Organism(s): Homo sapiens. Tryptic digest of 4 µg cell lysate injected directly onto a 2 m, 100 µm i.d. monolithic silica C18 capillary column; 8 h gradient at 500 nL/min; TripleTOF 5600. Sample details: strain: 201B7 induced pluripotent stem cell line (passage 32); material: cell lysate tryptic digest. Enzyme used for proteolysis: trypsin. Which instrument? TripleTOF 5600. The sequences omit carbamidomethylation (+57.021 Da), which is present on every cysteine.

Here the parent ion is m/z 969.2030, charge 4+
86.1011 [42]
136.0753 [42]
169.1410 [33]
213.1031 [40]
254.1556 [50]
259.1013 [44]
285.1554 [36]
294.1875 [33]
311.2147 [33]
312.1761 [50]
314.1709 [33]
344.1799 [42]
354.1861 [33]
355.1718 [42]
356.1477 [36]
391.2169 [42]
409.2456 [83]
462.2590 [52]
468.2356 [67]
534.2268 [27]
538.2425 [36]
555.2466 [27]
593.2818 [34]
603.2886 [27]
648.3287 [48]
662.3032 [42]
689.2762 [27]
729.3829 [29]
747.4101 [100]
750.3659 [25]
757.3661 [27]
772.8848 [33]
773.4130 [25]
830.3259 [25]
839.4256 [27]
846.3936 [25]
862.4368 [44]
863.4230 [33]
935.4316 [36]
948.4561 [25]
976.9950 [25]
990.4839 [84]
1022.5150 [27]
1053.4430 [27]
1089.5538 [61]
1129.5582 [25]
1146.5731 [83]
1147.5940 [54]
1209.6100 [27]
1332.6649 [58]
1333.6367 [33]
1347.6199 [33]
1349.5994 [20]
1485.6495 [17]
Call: SNGLGPVM(ox)SGNTAYPVISCPPLTPDWGVQDVWSSLR
Confidence in the match: 90%
Other possibilities: n/a
Modifications: oxidation on M8
Chemical formula: C171H261N45O54S2
Bonds covered: 11 of 35
Protein match: Bifunctional phosphoribosylaminoimidazole carboxylase/phosphoribosylaminoimidazole succinocarboxamide synthetase (PAICS, P22234)
Location: 332-367
Species: Homo sapiens
Neutral mass: 3872.783 Da
Order not fixed by the main ion series: S1-G3, L4-C19, P20-T23, P24-D25, S33-R36
Peak labels:
462.2590	y4
648.3287	y5
747.4101	y6
862.4368	y7
990.4839	y8
1089.5538	y9
1146.5731	y10
1332.6649	y11
772.8848	y13++
976.9950	y17++
259.1013	b3
1129.5582	y10-NH3
1347.6199	b14-H2O
285.1554	NGL internal
136.0753	Y immonium